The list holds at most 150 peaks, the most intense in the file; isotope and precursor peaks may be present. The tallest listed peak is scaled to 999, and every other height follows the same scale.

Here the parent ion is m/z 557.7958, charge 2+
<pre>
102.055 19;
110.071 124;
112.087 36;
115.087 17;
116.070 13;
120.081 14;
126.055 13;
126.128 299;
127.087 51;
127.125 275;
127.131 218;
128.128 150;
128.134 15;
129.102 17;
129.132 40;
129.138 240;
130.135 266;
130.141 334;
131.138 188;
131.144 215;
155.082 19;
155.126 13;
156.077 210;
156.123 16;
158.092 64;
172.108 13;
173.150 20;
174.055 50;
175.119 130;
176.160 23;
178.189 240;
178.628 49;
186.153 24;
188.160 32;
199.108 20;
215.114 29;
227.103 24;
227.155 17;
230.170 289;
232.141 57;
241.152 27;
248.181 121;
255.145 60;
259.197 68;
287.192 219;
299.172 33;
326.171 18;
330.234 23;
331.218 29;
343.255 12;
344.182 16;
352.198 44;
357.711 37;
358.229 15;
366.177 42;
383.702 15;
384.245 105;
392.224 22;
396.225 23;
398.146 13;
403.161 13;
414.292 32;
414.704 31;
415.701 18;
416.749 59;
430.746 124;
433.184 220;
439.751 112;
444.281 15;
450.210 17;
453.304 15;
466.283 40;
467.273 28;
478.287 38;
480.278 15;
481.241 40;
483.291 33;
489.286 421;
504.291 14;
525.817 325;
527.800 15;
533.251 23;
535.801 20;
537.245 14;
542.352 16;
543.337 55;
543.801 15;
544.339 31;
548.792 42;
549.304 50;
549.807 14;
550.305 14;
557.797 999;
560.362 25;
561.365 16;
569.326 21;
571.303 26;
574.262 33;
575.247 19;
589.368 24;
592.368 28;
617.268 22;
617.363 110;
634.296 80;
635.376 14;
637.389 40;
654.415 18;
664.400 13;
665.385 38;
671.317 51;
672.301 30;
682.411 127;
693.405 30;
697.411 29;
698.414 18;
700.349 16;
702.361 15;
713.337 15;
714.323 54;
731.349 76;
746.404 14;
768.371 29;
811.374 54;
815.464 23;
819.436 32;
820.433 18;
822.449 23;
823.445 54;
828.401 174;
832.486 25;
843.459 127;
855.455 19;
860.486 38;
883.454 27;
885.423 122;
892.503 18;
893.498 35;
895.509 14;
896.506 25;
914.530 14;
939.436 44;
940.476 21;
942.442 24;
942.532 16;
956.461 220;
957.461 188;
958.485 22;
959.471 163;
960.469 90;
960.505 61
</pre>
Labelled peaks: R-NH3 immonium 112.087, reporter ion 126.128, reporter ion 127.125, reporter ion 127.131, reporter ion 128.128, reporter ion 128.134, reporter ion 129.132, reporter ion 129.138, reporter ion 130.135, reporter ion 130.141, reporter ion 131.138, reporter ion 131.144, y1-NH3 158.092, y1 175.119, y2-NH3 215.114, tag ion 230.170, y2 232.141, a1 259.197, b1 287.192, y6²⁺ 366.177, b2 384.245, PSW[Dioxidation] internal 403.161, y7²⁺ 414.704, y3-NH3 433.184, y3 450.210, a3 453.304, y4 537.245, parent-H2O²⁺ 548.792, parent²⁺ 557.797, y5-NH3 617.268, y5 634.296, a5 637.389, b5 665.385, y6-H2O 713.337, y6-NH3 714.323, y6 731.349, y7-NH3 811.374, y7 828.401, a6 855.455, b6 883.454, b7 940.476
Rank 1: [TMT6plex]-GPPPSW[Dioxidation]GR
Conf.: highly likely
PTMs: a TMT 6/10/11-plex tag on the N-terminus and dioxidation on W6
Intensity explained: 50%
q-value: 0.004
From protein: Serine/arginine-rich splicing factor 3 (SRSF3, P84103)
Location: 91-98
Organism: Homo sapiens
Observed mass: 1113.577 Da
Residues whose order the peaks leave open: none

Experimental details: Source species: Homo sapiens. The proteins had been digested by trypsin. Data were collected with HCD fragmentation on Q Exactive.